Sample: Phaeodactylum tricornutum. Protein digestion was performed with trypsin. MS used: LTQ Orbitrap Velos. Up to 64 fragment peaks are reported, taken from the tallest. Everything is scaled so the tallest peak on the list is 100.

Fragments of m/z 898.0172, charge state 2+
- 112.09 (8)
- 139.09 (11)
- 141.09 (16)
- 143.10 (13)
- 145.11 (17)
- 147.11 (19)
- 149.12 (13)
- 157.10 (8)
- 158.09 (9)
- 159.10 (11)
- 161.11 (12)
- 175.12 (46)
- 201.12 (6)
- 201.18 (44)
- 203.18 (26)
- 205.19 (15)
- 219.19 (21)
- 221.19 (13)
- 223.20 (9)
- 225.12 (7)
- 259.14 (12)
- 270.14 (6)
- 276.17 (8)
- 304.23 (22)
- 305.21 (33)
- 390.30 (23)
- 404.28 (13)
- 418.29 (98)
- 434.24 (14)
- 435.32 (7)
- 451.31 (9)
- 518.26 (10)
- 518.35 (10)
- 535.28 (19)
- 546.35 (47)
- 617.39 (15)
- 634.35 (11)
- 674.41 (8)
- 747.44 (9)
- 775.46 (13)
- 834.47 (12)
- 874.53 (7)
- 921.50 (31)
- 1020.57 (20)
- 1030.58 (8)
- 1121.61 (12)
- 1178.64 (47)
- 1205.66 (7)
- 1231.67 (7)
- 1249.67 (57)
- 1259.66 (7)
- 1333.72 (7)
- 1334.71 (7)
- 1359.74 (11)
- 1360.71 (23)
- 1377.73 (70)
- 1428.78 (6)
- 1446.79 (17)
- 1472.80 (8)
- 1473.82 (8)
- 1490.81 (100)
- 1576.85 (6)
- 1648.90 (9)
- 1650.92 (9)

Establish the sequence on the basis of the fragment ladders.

Precursor m/z = 898.0172, charge = 2+, neutral mass = 1794.020 Da.

y ladder from the C-terminus, baseline water + proton = 19.018:
y1 175.12: +156.10 = R
y2 276.17: +101.05 = T
y4 434.24: +158.07 = a gap that fits A + S, or G + T (order open)
y5 535.28: +101.04 = T
y6 634.35: +99.07 = V
y7 747.44: +113.09 = L/I
y8 834.47: +87.03 = S
y9 921.50: +87.03 = S
y10 1020.57: +99.07 = V
y11 1121.61: +101.04 = T
y12 1178.64: +57.03 = G
y13 1249.67: +71.03 = A
y14 1377.73: +128.06 = Q
Subtract the last y ion from the whole peptide (MH+): 417.30 = L/I with the terminal +304.21

b series read N-terminus first; origin at a proton (1.007):
b1 418.29: +417.28 = L/I with the terminal +304.21
b2 546.35: +128.06 = Q
b3 617.39: +71.04 = A
b4 674.41: +57.02 = G
b5 775.46: +101.05 = T
b6 874.53: +99.07 = V

Partial sequence: [+304.2054]-LQAGTVSSLVT[gap 158.07]TR. Mass does not tell L from I, so L stands for either.

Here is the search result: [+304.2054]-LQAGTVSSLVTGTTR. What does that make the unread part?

GT accounts for the 158.07 gap (calc. 158.069).
Its calculated mass is 1794.015 Da, and the precursor gives 1794.020.

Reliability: 99%
Explained peaks: 418.29 [b1] | 1377.73 [y14] | 1249.67 [y13] | 546.35 [b2] | 1178.64 [y12] | 175.12 [y1] | 921.50 [y9] | 1360.71 [y14-NH3] | 390.30 [a1] | 1020.57 [y10] | 535.28 [y5] | 617.39 [b3] | 434.24 [y4] | 775.46 [b5] | 1121.61 [y11] | 834.47 [y8] | 259.14 [y2-NH3] | 634.35 [y6] | 1359.74 [y14-H2O] | 518.26 [y5-NH3] | 518.35 [a2] | 158.09 [y1-NH3] | 747.44 [y7] | 276.17 [y2] | 1030.58 [b8-H2O] | 112.09 [immonium R-NH3] | 674.41 [b4] | 1231.67 [y13-H2O] | 874.53 [b6] | 201.12 [internal-TV]